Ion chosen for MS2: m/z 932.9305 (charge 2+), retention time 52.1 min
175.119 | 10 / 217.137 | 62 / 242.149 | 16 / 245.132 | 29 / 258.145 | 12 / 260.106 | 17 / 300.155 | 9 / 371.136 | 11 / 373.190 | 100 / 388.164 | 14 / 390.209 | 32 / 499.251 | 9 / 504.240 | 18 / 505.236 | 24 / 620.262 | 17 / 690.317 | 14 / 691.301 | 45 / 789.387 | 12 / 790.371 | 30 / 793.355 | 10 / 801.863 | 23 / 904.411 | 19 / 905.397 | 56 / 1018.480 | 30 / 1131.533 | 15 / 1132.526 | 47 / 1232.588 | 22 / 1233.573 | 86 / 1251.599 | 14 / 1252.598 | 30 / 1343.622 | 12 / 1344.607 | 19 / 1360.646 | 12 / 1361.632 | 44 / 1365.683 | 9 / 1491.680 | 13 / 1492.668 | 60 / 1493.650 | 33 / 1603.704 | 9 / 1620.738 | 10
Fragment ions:
175.119 → y1 +R
390.209 → y4 +SGA
505.236 → y5 +N[+0.9840]
620.262 → y6 +D
691.301 → y7 +A
790.371 → y8 +V
905.397 → y9 +D
1018.480 → y10 +L
1132.526 → y11 +N
1233.573 → y12 +T
1361.632 → y13 +Q
1492.668 → y14 +M
1620.738 → y15 +Q
245.132 → b2 +MI
373.190 → b3 +Q
1344.607 → y13-NH3
1603.704 → y15-NH3
801.863 → y15-H2O^2
217.137 → a2
242.149 → int(IQ)
260.106 → int(QM)
388.164 → int(QMQ)
Match: MIQMQTNLDVADN[+0.9840]SGAR
Assignment confidence: very high, 99%
Mods: deamidation on N13
Formula: C74H125N23O29S2
Share of listed intensity explained: 74%
Bond coverage: 13 of 16
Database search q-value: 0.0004
From protein: Large ribosomal subunit protein uL14 (rplN, A1B037)
Residues: 1-17
Taxon: Paracoccus denitrificans
Stretches of unproven order: M1-I2, S14-A16

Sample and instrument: Organism(s): Paracoccus denitrificans SD1. Sample conditions: material: cells. Protease for the digest: trypsin. Tandem mass spectra were obtained on Orbitrap Exploris 480 by means of HCD fragmentation.